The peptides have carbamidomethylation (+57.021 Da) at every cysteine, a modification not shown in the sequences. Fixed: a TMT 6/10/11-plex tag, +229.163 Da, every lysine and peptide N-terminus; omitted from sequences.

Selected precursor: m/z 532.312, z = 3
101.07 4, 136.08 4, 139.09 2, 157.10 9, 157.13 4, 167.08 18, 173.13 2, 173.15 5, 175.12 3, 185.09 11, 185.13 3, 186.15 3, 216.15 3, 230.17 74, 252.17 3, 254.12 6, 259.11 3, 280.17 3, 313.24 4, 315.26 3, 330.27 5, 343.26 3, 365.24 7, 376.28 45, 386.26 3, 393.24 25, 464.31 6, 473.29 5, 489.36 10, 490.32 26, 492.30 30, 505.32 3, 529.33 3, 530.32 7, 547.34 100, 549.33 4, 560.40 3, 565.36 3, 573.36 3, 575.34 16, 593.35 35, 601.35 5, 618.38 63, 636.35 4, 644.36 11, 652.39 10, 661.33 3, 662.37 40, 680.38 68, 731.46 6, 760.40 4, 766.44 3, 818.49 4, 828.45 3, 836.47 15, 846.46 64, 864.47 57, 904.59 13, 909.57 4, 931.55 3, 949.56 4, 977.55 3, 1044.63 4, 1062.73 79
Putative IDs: {"YVTSPSIAGNK": "secure"}
Molecular formula: C66[13C]8H121N15[15N]2O21 | Intensity explained: 79% | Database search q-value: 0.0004 | Protein match: Thiol:disulfide interchange protein (H16_A0161, Q0KFA8) | Location: 182-192 | Protein's organism: Cupriavidus necator
Fragment annotation: 136.08 -> imm(Y) | 157.10 -> int SP-CO | 157.13 -> int IA-CO | 167.08 -> int SP-H2O | 185.09 -> int SP | 185.13 -> int IA | 230.17 -> tag ion | 365.24 -> a1 | 376.28 -> y1 | 393.24 -> b1 | 464.31 -> a2 | 473.29 -> y2-NH3 | 490.32 -> y2 | 492.30 -> b2 | 529.33 -> y3-H2O | 530.32 -> y3-NH3 | 547.34 -> y3 | 565.36 -> a3 | 575.34 -> b3-H2O | 593.35 -> b3 | 601.35 -> y4-NH3 | 618.38 -> y4 | 652.39 -> a4 | 662.37 -> b4-H2O | 680.38 -> b4 | 731.46 -> y5 | 818.49 -> y6 | 836.47 -> a6 | 846.46 -> b6-H2O | 864.47 -> b6 | 949.56 -> a7 | 977.55 -> b7

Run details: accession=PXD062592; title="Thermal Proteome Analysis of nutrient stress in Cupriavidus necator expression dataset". The sample material stems from Cupriavidus necator H16. The sample: strain: H16; material: cells. The proteins had been digested by trypsin. For these measurements the instrument was Q Exactive. The software merged each recognised isotope cluster into one peak at charge 1.